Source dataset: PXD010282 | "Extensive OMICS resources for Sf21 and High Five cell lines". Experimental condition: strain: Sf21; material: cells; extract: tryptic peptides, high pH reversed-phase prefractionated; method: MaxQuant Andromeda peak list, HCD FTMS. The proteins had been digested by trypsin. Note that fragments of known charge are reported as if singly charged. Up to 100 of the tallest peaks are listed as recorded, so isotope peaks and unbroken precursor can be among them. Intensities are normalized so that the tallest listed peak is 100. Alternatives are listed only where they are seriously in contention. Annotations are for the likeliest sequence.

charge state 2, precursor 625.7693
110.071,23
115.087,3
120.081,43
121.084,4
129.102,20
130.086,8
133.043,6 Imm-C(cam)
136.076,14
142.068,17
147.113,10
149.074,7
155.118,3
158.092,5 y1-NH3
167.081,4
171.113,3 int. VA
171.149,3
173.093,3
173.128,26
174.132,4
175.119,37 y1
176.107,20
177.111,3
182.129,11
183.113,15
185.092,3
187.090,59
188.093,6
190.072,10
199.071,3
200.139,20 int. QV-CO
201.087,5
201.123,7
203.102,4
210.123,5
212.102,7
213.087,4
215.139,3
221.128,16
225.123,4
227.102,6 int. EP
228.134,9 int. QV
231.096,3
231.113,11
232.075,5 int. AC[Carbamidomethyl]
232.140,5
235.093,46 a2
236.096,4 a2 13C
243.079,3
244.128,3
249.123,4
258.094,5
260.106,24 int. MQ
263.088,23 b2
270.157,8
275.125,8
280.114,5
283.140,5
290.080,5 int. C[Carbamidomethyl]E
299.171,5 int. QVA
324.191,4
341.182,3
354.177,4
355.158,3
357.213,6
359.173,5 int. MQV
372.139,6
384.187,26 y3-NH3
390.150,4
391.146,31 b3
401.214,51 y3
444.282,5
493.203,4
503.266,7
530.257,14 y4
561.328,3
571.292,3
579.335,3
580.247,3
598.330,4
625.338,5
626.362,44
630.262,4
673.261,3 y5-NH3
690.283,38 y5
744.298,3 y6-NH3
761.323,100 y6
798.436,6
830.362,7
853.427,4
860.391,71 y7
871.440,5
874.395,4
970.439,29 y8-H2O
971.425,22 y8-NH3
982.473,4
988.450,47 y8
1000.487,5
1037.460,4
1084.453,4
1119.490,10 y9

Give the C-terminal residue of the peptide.
R, arginine.

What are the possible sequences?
{"MMQVAC[Carbamidomethyl]EPER": "99%"}

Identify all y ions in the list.
y1, y3, y4, y5, y6, y7, y8 and y9.

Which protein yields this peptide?
SFRICE_008262 (SFRICE_008262, A0A2H1VCV7, Spodoptera frugiperda), residues 856 to 865; it is shared, with other genes numbering 1.